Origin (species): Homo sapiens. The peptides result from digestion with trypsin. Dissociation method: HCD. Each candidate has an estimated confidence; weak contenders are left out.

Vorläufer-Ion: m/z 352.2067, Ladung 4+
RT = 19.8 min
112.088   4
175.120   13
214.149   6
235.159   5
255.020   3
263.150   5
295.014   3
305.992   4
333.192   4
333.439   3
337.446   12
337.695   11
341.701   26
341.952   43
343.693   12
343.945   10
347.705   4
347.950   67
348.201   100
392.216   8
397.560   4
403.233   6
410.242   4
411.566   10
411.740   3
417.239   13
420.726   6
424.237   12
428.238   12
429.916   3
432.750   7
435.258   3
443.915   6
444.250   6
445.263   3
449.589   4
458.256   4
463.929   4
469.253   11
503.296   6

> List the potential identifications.
RRRPGPSGPGGRR (very high)

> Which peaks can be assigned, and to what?
- 112.088: imm R-NH3
- 175.120: y1
- 235.159: b3++
- 263.150: y5-NH3++
- 343.693: y7++
- 347.705: p-H2O++++
- 347.950: p-NH3++++
- 348.201: p-NH3++++ M+1
- 392.216: y8++
- 417.239: y12+++
- 420.726: y9++
- 424.237: b8-NH3++
- 428.238: y4-NH3
- 432.750: b8++
- 445.263: y4
- 469.253: y10++